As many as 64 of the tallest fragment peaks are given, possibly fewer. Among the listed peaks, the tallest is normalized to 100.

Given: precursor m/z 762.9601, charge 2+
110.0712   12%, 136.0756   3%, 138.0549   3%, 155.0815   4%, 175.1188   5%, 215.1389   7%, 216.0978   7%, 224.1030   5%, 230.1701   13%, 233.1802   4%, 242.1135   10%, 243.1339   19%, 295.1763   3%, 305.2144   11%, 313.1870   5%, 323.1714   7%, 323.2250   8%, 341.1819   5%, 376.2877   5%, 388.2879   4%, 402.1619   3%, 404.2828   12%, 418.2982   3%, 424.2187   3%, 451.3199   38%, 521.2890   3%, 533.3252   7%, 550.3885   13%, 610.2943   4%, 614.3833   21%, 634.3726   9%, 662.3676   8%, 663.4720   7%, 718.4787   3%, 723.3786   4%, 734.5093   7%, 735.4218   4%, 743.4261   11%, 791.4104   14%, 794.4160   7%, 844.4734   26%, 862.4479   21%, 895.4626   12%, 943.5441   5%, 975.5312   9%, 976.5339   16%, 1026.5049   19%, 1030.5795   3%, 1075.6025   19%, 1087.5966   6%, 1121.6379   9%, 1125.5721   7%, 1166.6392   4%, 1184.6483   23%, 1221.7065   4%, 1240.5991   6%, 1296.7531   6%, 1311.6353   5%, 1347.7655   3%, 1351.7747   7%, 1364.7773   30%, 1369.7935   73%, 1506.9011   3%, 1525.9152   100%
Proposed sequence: [+304.2071]-VEEEALVK[+304.2071]
Posterior probability: 99%
Other candidates: none in contention
Modifications: a TMTpro tag on the N-terminus and a TMTpro tag on K8; Bond coverage: 7 of 7; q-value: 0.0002; Observed mass: 1523.906 Da; Stretches of unproven order: none
Peak assignments: 305.2144 = tag ion, 376.2877 = a1, 404.2828 = b1, 451.3199 = y1, 533.3252 = b2, 550.3885 = y2, 634.3726 = a3, 662.3676 = b3, 663.4720 = y3, 734.5093 = y4, 791.4104 = b4, 862.4479 = b5, 975.5312 = b6, 1121.6379 = y7

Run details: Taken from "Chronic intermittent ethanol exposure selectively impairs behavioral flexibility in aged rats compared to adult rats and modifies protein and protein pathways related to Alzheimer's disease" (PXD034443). Taxonomy: Rattus norvegicus. Sample conditions: material: hippocampus; time: young adult (8 weeks old at start); tmt mix: ethanol gavage and water gavage rats; fraction: 16. The digest was prepared with trypsin. MS/MS acquired on Q Exactive HF.